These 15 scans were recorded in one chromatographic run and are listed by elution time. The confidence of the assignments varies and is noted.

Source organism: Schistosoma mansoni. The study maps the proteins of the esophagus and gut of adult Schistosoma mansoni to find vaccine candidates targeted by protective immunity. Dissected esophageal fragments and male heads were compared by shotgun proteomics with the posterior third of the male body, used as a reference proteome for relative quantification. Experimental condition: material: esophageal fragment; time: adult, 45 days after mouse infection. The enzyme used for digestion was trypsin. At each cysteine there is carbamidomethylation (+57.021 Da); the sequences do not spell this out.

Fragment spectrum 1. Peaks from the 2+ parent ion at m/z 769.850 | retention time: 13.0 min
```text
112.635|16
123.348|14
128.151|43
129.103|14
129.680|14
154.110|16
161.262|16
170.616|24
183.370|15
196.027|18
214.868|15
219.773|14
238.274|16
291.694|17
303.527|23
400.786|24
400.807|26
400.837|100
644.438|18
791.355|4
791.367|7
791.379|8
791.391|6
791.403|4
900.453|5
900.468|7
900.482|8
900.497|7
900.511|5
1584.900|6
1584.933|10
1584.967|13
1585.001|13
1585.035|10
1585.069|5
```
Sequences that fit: not identified
Precursor neutral mass: 1537.685 Da

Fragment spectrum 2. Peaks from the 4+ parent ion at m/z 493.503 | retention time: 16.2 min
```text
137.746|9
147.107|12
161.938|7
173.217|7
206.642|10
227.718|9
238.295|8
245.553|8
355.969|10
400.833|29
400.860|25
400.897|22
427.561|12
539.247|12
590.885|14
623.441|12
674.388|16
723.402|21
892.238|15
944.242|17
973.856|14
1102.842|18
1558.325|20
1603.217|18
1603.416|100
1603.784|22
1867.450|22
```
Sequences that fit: unknown
Precursor neutral mass: 1969.983 Da

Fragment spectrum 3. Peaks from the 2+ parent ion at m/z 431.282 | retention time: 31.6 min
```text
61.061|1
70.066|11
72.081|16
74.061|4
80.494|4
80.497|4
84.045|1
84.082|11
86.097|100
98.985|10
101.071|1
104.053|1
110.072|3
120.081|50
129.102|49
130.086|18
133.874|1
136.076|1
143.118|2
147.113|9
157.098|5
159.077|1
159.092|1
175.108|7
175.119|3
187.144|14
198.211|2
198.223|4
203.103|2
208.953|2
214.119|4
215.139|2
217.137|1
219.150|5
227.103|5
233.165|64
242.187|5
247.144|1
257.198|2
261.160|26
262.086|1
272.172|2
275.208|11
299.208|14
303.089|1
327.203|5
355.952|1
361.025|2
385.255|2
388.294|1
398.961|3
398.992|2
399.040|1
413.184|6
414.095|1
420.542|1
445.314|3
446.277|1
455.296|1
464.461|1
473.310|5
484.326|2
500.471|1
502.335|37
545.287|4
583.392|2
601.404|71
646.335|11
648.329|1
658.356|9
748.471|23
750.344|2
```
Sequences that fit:
1. LFVGGLKK	0.99
Bond coverage: 7 of 7
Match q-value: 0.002
Taxon: Schistosoma mansoni
Precursor neutral mass: 860.549 Da
Fragment ions:
147.113 y1+
275.208 y2+
388.294 y3+
445.314 y4+
502.335 y5+
601.404 y6+
748.471 y7+
261.160 b2+
129.102 y1-H2O+
130.086 y1-NH3+
257.198 y2-H2O+
233.165 a2+
157.098 int(VG)
214.119 int(VGG)
219.150 int(FV-CO)
242.187 int(LK)
247.144 int(FV)
299.208 int(GLK)
327.203 int(VGGL)
72.081 imm. V
84.082 imm. K-NH3
86.097 imm. L/I
120.081 imm. F

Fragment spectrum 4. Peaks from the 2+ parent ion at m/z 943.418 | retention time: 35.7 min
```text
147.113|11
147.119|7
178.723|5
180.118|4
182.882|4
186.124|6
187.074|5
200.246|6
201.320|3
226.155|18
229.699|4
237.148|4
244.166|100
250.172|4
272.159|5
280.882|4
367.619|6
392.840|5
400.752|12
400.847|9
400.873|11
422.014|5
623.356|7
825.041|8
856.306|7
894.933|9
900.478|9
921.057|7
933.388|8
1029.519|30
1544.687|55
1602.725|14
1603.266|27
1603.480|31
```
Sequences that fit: none found
Precursor neutral mass: 1884.821 Da

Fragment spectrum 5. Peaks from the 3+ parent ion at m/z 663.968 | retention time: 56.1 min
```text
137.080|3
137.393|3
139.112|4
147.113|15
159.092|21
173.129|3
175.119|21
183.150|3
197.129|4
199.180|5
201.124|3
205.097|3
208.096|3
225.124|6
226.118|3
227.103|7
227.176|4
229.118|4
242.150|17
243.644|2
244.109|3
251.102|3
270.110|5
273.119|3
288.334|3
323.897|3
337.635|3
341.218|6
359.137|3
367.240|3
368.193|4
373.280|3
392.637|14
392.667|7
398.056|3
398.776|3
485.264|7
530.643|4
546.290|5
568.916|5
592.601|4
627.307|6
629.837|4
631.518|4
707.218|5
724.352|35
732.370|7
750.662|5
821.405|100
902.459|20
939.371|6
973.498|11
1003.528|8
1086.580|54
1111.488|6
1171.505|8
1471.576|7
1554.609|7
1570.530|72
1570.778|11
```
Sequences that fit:
1. FGWDYEGSQVPPEWHR	0.80
Precursor neutral mass: 1988.882 Da
Fragment ions:
175.119 y1+
724.352 y5+
821.405 y6+
205.097 b2+
902.459 y7-H2O+
273.119 int(GSQ)
359.137 int(GWD)
159.092 imm. W

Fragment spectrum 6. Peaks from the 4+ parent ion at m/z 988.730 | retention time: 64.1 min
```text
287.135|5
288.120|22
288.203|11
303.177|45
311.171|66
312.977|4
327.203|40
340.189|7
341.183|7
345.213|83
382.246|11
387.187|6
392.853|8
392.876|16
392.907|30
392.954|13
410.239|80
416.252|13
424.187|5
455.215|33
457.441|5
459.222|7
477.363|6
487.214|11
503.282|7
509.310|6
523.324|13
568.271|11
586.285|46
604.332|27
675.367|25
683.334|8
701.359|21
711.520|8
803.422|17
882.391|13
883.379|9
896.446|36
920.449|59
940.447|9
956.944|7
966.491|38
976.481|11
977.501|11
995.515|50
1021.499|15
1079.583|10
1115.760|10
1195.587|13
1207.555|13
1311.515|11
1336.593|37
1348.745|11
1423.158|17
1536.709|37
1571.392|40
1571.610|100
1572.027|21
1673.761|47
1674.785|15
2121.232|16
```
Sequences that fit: unidentified
Precursor neutral mass: 3950.891 Da

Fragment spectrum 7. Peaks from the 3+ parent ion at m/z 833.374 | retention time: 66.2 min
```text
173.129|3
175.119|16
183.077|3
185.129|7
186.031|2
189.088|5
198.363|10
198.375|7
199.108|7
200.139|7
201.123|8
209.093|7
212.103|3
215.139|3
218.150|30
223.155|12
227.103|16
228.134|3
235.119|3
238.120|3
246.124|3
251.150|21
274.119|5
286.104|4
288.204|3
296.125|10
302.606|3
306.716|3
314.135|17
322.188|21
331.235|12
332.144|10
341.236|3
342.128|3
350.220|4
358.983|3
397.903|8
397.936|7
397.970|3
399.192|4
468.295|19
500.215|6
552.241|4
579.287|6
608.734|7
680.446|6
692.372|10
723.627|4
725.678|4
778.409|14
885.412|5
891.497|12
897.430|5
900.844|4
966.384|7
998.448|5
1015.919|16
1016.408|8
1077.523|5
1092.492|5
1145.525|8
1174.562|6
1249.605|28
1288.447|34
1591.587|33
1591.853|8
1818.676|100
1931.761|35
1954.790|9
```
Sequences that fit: no reliable match
Precursor neutral mass: 2497.100 Da

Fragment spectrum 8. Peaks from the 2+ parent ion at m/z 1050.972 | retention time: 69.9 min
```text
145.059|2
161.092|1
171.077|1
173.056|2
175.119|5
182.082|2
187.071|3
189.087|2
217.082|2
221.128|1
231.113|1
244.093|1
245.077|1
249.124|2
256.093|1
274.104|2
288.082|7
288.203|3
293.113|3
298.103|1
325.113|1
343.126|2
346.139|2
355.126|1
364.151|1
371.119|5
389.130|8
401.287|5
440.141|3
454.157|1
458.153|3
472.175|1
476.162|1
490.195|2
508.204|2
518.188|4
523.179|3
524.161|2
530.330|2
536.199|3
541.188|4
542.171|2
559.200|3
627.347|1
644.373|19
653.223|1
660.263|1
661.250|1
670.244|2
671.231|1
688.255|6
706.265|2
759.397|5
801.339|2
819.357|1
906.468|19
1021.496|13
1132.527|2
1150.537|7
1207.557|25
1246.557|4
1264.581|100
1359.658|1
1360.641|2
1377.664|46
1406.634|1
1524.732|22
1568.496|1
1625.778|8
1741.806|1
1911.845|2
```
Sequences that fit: none found
Precursor neutral mass: 2099.929 Da

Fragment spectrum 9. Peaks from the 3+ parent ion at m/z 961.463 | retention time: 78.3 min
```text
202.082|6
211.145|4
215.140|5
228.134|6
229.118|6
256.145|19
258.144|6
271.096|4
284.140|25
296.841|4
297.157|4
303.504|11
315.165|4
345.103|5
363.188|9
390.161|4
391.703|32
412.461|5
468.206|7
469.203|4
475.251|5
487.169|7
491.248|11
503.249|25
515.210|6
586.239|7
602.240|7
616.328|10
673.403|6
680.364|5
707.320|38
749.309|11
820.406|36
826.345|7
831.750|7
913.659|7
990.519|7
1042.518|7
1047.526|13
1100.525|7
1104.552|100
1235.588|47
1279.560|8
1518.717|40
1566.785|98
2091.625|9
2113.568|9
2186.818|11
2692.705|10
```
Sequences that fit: unassigned
Precursor neutral mass: 2881.367 Da

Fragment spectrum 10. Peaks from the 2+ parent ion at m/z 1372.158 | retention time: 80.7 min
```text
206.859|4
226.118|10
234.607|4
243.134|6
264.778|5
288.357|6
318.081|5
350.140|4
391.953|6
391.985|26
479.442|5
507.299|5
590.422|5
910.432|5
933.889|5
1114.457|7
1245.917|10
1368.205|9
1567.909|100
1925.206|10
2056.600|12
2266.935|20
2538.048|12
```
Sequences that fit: no peptide assigned
Precursor neutral mass: 2742.301 Da

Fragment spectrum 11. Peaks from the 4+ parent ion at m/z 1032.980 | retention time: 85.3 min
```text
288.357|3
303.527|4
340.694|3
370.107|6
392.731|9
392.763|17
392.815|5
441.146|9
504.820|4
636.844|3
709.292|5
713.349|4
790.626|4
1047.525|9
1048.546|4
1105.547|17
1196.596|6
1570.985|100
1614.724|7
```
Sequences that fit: unidentified
Precursor neutral mass: 4127.891 Da

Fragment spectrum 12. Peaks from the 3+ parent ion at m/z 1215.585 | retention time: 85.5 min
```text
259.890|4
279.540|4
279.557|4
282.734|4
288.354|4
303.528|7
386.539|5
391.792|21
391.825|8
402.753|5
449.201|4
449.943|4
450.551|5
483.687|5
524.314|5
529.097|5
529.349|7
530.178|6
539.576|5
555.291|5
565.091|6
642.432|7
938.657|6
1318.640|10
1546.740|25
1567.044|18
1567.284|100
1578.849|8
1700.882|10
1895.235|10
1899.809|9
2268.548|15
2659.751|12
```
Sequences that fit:
1. ADLTPEPPFNVGQLEEVDFPMSEDETDLLLQR	0.60
Precursor neutral mass: 3643.733 Da
Fragment ions:
529.349 y4+
642.432 y5+
1318.640 y11+
1546.740 y13+

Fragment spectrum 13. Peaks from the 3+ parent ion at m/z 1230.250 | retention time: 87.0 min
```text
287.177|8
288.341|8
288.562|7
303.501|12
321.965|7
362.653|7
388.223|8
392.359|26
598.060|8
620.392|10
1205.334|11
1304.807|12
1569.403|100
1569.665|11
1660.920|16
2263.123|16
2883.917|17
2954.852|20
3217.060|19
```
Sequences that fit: no confident match
Precursor neutral mass: 3687.728 Da

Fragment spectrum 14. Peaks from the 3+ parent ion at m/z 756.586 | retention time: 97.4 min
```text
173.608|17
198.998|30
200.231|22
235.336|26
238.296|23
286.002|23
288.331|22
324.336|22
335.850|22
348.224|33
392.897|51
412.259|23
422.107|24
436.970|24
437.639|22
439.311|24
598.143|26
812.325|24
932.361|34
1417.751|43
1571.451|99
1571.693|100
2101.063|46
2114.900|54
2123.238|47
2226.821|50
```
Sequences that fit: no peptide assigned
Precursor neutral mass: 2266.736 Da

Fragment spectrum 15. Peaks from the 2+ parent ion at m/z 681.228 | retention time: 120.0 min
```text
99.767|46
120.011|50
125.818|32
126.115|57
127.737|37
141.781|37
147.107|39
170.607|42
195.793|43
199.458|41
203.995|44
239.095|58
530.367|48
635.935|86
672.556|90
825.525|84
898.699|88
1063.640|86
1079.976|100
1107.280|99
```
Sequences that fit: no peptide assigned
Precursor neutral mass: 1360.441 Da